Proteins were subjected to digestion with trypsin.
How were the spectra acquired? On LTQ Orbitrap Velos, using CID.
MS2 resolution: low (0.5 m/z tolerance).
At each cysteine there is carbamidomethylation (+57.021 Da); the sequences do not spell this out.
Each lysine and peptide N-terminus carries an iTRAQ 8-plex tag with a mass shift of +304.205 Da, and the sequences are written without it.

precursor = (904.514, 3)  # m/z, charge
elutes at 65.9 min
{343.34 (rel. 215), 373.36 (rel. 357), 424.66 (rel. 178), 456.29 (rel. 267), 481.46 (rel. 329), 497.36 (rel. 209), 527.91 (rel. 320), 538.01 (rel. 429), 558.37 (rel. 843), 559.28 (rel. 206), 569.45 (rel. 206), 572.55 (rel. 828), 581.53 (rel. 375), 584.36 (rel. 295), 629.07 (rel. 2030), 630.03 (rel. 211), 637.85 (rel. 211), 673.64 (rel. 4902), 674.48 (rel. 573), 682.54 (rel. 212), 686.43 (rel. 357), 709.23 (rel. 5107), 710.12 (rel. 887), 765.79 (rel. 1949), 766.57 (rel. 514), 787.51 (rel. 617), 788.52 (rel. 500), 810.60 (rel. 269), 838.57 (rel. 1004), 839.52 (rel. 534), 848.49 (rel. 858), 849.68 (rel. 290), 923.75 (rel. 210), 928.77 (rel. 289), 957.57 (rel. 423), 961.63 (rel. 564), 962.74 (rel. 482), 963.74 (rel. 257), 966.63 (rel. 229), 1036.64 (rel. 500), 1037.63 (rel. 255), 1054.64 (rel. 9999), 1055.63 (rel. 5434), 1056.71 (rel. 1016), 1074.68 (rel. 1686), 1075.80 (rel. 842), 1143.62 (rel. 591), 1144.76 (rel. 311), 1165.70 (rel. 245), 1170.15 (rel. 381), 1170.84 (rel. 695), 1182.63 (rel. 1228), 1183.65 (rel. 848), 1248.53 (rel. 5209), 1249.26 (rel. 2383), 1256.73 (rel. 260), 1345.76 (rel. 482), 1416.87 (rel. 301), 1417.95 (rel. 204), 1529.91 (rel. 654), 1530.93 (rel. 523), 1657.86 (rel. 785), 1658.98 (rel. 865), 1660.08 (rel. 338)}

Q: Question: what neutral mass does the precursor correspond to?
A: Result 2710.520 Da; calc: (m/z − 1.00728) × 3.

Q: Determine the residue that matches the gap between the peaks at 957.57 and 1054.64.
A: The match is proline (P): gap 97.07, residue mass 97.05.

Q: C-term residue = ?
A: T (threonine).

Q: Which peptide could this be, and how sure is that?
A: TEEAILISLAALQPGLTQGGARPT - 0.99

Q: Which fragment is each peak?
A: 373.36 [y3]; 527.91 [y11 2+]; 558.37 [y6]; 559.28 [y6 M+1]; 673.64 [b10 2+]; 686.43 [y7]; 709.23 [b11 2+]; 765.79 [b12 2+]; 787.51 [y8]; 810.60 [y17-H2O 2+]; 848.49 [b5]; 849.68 [b5 M+1]; 957.57 [y10]; 961.63 [b6]; 1036.64 [y11-H2O]; 1054.64 [y11]; 1055.63 [y11 M+1]; 1074.68 [b7]; 1075.80 [b7 M+1]; 1143.62 [b8-H2O]; 1144.76 [b8-H2O M+1]; 1170.15 [b21 2+]; 1182.63 [y12]; 1183.65 [y12 M+1]; 1248.53 [b22 2+]; 1256.73 [b9-H2O]; 1345.76 [b10]; 1416.87 [b11]; 1417.95 [b11 M+1]; 1529.91 [b12]; 1530.93 [b12 M+1]; 1657.86 [b13]; 1658.98 [b13 M+1]

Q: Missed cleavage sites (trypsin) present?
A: None.

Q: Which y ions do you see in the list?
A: y3, y6, y7, y8, y10, y11 and y12.